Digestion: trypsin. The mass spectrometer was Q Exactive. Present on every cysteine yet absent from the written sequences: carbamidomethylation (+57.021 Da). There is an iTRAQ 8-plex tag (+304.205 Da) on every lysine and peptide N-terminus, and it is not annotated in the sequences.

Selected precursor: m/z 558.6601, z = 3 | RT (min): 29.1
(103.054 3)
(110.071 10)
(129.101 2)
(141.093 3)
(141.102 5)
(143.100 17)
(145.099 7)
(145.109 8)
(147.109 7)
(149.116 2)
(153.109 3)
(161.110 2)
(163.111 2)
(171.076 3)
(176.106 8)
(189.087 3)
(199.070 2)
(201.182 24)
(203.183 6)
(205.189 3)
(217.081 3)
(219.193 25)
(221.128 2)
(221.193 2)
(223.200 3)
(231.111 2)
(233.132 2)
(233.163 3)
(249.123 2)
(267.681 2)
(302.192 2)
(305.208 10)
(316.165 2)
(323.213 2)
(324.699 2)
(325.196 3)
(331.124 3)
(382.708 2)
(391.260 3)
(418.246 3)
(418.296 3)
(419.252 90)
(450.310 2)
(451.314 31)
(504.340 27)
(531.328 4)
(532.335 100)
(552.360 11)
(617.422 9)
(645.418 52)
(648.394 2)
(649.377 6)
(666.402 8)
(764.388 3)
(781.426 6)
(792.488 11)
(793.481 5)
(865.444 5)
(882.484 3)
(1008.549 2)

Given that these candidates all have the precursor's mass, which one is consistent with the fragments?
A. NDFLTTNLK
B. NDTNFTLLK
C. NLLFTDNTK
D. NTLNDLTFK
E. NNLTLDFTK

It is C, NLLFTDNTK. How many b and y ions match? 2 for A, 2 for B, 10 for C, 2 for D and 3 for E.

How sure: almost certain
Fragment matches: internal-TD-CO at 189.087; internal-TD-H2O at 199.070; internal-TD at 217.081; internal-FT-CO at 221.128; internal-FT-H2O at 231.111; internal-FT at 249.123; y2-H2O(2+) at 267.681; tag ion at 305.208; y3-H2O(2+) at 324.699; y3-NH3(2+) at 325.196; internal-TDN at 331.124; y4-NH3(2+) at 382.708; a1 at 391.260; b1 at 419.252; y1 at 451.314; a2 at 504.340; b2 at 532.335; y2 at 552.360; a3 at 617.422; b3 at 645.418; y3-H2O at 648.394; y3-NH3 at 649.377; y3 at 666.402; y4 at 781.426; b4 at 792.488; y5-NH3 at 865.444; y5 at 882.484; b6 at 1008.549